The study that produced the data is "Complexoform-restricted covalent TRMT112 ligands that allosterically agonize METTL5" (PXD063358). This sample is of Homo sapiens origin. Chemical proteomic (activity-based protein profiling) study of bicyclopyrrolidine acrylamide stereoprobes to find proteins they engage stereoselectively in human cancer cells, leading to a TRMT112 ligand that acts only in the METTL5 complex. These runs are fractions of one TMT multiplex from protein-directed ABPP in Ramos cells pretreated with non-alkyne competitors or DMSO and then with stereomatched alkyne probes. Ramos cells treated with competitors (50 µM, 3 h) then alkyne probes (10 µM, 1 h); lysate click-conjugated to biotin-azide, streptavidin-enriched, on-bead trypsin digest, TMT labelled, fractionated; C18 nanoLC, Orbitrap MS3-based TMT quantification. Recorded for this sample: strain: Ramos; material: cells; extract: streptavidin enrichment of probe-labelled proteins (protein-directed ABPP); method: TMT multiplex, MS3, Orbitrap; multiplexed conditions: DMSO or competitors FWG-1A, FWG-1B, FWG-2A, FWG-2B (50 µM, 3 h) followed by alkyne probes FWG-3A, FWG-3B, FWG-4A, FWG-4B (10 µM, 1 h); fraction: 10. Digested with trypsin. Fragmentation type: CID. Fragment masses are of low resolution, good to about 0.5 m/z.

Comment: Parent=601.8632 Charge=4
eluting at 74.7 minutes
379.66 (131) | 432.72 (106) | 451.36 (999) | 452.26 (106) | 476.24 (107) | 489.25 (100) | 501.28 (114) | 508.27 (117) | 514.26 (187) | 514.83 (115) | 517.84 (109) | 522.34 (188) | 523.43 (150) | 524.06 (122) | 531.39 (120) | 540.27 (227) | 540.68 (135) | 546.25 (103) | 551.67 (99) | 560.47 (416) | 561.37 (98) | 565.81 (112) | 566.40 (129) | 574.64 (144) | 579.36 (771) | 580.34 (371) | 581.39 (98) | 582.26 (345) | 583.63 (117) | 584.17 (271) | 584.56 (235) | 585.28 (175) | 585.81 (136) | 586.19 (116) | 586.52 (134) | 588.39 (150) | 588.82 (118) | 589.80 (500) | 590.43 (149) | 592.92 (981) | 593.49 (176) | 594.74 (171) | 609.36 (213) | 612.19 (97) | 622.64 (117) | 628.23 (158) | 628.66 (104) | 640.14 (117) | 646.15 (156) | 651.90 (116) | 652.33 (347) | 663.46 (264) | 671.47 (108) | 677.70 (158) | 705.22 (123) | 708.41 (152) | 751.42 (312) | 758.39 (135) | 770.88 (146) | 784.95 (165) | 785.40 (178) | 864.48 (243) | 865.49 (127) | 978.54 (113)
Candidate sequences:
1. (tmtpro)-ILGYINTGK(tmtpro)QEGAK(tmtpro) [almost certain]
PTMs: a TMTpro tag on the N-terminus, a TMTpro tag on K9 and a TMTpro tag on K14
Calculated monoisotopic mass: 2403.4307 Da
Precursor error: -2.9 ppm
Neutral mass: 2403.424 Da
Residues the ladder does not order: I1-L2, G8-K9
Fragment assignments: 451.36 -> y1, 452.26 -> y1 13C, 522.34 -> y2, 531.39 -> b2, 540.27 -> b7(2+), 560.47 -> a3, 579.36 -> y3, 580.34 -> y3 13C, 588.39 -> b3, 663.46 -> y7(2+), 708.41 -> y4, 751.42 -> b4, 770.88 -> y9(2+), 784.95 -> b9(2+), 864.48 -> b5, 865.49 -> b5 13C, 978.54 -> b6